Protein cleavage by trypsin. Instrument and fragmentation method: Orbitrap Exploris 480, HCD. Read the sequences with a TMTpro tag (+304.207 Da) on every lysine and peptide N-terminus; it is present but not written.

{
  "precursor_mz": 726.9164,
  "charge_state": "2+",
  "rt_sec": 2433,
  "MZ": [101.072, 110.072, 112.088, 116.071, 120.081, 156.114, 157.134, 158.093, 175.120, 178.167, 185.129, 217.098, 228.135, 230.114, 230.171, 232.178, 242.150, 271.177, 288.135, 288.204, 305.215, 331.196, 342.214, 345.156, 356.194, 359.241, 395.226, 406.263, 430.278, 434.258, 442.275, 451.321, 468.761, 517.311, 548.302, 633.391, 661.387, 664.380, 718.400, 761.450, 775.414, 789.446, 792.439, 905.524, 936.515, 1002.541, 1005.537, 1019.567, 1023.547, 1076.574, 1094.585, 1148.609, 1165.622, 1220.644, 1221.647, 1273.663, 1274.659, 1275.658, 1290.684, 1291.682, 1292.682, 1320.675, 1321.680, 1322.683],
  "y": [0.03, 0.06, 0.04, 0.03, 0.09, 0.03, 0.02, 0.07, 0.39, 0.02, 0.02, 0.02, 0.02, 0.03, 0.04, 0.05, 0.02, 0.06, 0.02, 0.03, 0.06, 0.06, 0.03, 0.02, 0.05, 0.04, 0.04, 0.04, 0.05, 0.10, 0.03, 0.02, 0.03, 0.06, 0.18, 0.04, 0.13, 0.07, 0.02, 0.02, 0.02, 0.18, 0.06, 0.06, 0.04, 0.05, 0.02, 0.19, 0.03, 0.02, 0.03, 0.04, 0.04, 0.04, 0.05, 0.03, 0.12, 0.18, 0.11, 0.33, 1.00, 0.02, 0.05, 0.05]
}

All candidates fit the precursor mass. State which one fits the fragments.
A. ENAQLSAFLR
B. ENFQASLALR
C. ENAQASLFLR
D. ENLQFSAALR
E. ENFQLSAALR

(D)

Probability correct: 99%
Explained peaks: imm Q 101.072, imm R-NH3 112.088, imm F 120.081, int(AL-CO) 157.134, y1-NH3 158.093, y1 175.120, int(AL) 185.129, int(NL) 228.135, int(SAA) 230.114, int(LQ) 242.150, y2-NH3 271.177, y2 288.204, tag ion 305.215, y3-NH3 342.214, int(NLQ) 356.194, y3 359.241, a1 406.263, y4 430.278, b1 434.258, y5 517.311, b2 548.302, a3 633.391, b3 661.387, y6 664.380, p-NH3²⁺ 718.400, a4 761.450, y7-NH3 775.414, b4 789.446, y7 792.439, y8 905.524, b5 936.515, y9-NH3 1002.541, b6-H2O 1005.537, y9 1019.567, b6 1023.547, b7-H2O 1076.574, b7 1094.585, b8 1165.622